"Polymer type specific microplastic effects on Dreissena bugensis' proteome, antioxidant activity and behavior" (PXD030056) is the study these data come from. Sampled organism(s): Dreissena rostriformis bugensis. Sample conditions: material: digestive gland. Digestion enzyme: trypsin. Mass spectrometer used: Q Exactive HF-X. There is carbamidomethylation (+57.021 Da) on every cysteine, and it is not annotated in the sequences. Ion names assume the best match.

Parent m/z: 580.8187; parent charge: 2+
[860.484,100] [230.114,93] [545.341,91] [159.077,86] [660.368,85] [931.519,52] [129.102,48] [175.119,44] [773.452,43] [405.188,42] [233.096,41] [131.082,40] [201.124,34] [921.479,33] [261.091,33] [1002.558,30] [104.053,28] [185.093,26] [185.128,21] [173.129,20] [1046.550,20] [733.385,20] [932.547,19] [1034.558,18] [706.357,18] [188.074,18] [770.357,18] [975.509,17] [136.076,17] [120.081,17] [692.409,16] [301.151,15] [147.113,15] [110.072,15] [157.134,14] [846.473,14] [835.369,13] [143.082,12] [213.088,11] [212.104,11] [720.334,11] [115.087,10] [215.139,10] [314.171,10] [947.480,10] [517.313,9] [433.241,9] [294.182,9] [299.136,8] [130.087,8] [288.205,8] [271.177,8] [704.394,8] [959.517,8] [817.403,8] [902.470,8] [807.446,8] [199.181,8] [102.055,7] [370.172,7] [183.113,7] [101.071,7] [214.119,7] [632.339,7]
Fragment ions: y1 (175.119), y2 (288.205), y5 (545.341), y6 (660.368), y7 (773.452), y8 (860.484), y9 (931.519), y10 (1002.558), b2 (159.077), b3 (230.114), b4 (301.151), y2-NH3 (271.177), b3-H2O (212.104), b5-H2O (370.172), a2 (131.082), internal AA-CO (115.087), internal AA (143.082), internal SI-CO (173.129), internal SI-H2O (183.113), internal SI (201.124), internal AAA (214.119)
Suggested sequence: SAAASIDGSIIR - 99%
Modified residues: none
Elemental formula: C48H85N15O18
Error: +2.7 ppm
Bonds covered: 8 of 11
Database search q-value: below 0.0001
Protein match: Uncharacterized protein (DPMN_145837, A0A9D4F7H9)
Protein positions: 387-398
Neutral mass: 1159.623 Da